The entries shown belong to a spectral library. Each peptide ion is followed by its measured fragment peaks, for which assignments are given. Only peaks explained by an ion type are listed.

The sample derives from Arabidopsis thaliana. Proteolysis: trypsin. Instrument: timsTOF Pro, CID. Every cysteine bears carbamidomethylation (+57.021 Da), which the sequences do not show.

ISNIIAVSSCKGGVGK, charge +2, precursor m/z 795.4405
201.126 2 b2
297.154 2 b3-H2O
303.205 2 y3
315.168 11 b3
400.261 8 a4
417.250 5 y5
428.256 17 b4
513.348 5 a5
524.322 3 b5-NH3
541.342 9 b5
545.356 2 y6
612.377 7 b6
695.389 4 y14++
695.888 5 y14++ isotope
705.383 8 y7
711.452 3 b7
792.428 5 y8
879.443 21 y9
960.509 2 y10-H2O
978.524 10 y10
1049.560 20 y11
1476.819 5 y15
1589.891 100 p
Match probability: 0.99

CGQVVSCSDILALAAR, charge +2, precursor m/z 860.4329
318.120 10 a3
346.121 100 b3
417.196 25 a4
445.187 80 b4
501.318 15 y5
544.269 55 b5
613.286 11 b6-H2O
614.410 37 y6
631.296 16 b6
727.487 19 y7
851.924 32 p-NH3++
929.544 10 y9
1176.607 44 y11
1275.686 64 y12
1374.772 14 y13
1502.802 18 y14
1719.858 77 p
Match probability: 0.99

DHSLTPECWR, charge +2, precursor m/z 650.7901
225.104 4 a2
253.096 38 b2
322.112 5 b3-H2O
340.131 8 b3
435.210 11 b4-H2O
453.213 8 b4
521.231 4 y3
536.250 14 b5-H2O
554.265 10 b5
584.276 4 y9-H2O++
730.321 9 y5-NH3
747.336 44 y5
848.385 29 y6
961.469 17 y7
1048.504 37 y8
1185.578 15 y9
1300.594 100 p
Match probability: 0.99